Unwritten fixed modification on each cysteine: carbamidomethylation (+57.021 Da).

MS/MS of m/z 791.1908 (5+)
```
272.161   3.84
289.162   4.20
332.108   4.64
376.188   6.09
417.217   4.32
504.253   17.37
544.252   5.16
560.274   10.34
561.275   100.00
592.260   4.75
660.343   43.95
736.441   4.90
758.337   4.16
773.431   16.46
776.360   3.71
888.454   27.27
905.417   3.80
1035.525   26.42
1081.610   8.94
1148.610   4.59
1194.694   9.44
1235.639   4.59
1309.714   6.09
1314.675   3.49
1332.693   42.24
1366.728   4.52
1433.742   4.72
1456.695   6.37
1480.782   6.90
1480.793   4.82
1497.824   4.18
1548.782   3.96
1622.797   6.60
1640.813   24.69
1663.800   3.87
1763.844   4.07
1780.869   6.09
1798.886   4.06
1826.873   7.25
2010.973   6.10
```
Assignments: 289.162 -> y2, 417.217 -> y3, 504.253 -> y4, 561.275 -> y5, 660.343 -> y6, 773.431 -> y7, 888.454 -> y8, 1035.525 -> y9, 1148.610 -> y10, 1235.639 -> y11, 1332.693 -> y12, 1433.742 -> y13, 1548.782 -> y14, 1663.800 -> y15, 272.161 -> b3, 736.441 -> b7, 1081.610 -> b10, 1194.694 -> b11, 1309.714 -> b12, 1366.728 -> b13, 1480.782 -> b14, 1640.813 -> b15, 544.252 -> y5-17, 1314.675 -> y12-18, 1622.797 -> b15-18, 2010.973 -> b18-18, 332.108 -> int. DDT, 376.188 -> int. FID, 560.274 -> int. PSLFD
Leading candidate: LASLLTHPTFIDGNCWTTFIDDTPSLFDLVGSQNR, probability 0.99
Mods: only the fixed ones
Calculated monoisotopic mass: 3950.9149 Da
Matched intensity: 89%
Backbone bonds with an ion: 22 of 34
Taxon: Sordaria macrospora

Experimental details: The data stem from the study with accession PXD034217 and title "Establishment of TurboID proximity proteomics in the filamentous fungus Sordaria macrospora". Origin (species): Sordaria macrospora. The sample: material: mycelium; medium: Sordaria Westergaard's medium with 50 nM biotin and 40 mg/L arginine; time: 4 days growth; treatment: biotin boost 10 µM, 30 min; extract: biotin affinity purification (Strep-Tactin). Protease used: trypsin. Acquired on Q Exactive HF. Where isotope peaks gave a fragment's charge, it was converted to its singly charged m/z.